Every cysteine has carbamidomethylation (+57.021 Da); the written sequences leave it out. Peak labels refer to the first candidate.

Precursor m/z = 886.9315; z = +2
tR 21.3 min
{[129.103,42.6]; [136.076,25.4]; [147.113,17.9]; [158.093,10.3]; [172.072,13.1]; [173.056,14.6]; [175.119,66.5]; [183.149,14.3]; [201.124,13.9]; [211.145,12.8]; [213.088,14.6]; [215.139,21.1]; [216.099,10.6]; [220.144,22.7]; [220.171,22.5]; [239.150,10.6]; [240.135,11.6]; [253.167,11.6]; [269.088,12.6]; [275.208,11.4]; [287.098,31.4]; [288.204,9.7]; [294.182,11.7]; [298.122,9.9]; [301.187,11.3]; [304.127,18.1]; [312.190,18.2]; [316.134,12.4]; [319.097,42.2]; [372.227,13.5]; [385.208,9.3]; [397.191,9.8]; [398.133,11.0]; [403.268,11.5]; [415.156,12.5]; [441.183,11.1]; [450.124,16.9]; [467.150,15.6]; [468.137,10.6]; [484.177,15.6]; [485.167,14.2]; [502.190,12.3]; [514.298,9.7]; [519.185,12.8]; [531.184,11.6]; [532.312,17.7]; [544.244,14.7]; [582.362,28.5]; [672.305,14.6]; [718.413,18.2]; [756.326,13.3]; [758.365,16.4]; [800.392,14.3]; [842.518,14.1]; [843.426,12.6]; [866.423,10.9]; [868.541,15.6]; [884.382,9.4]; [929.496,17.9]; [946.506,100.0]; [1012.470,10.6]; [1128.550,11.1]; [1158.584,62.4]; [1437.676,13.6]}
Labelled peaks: y1 = 147.113, y2 = 275.208, y3 = 403.268, y4 = 532.312, y6 = 718.413, y8 = 946.506, y10 = 1158.584, b2 = 173.056, b3 = 287.098, b4 = 415.156, b5 = 502.190, y1-H2O = 129.103, y4-H2O = 514.298, b3-H2O = 269.088, b4-NH3 = 398.133, b5-H2O = 484.177, b5-NH3 = 485.167, internal PMS-H2O = 298.122, internal PMS = 316.134, internal PDPM = 441.183, internal PMSVE = 544.244, internal PMSVEQ = 672.305
Proposed peptide: DGNQSLPDPMSVEQKK
Probability: 0.99
Molecular formula: C73H121N21O28S | Precursor mass error: +4.2 ppm | Bond coverage: 11 of 15 | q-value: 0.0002 | Protein: 2-isopropylmalate synthase (LEU4, P06208) | Species: Saccharomyces cerevisiae | Measured neutral mass: 1771.848 Da

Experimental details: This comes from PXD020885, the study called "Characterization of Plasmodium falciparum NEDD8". Taxon: Saccharomyces cerevisiae. Conditions of this sample: strain: BY4741; material: anti-HA immunoprecipitate of cell lysate; genotype: rub1 deletion expressing HA-tagged P. falciparum NEDD8; treatment: anti-HA immunoprecipitation; medium: YPD; extract: in-gel tryptic digest. The peptides result from digestion with trypsin. Mass spectrometer Q Exactive HF, fragmentation HCD.